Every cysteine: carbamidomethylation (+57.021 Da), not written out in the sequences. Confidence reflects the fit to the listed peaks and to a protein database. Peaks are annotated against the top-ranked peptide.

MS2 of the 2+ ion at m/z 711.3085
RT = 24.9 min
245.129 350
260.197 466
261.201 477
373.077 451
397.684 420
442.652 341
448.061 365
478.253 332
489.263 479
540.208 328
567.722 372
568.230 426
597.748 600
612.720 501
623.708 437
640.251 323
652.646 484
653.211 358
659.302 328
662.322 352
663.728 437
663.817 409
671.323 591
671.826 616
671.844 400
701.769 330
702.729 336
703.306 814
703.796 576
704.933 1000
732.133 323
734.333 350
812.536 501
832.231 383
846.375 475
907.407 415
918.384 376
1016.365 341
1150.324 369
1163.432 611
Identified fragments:
y_2: 260.197
precursor-H3PO4^2: 662.322
b_6-NH3^2: 442.652
Putative peptide: RQY[Phospho]EDEGGFLK
Probability correct: 60%
Alternatives: n/a
Measured neutral mass: 1420.602 Da

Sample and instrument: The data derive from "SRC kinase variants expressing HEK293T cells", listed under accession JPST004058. Sample origin: Homo sapiens. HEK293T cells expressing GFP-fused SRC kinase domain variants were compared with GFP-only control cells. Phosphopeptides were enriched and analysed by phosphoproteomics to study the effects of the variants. Recorded for this sample: strain: HEK293T; material: cell lysate; extract: TiO2 phosphopeptide enrichment. The digestion used trypsin.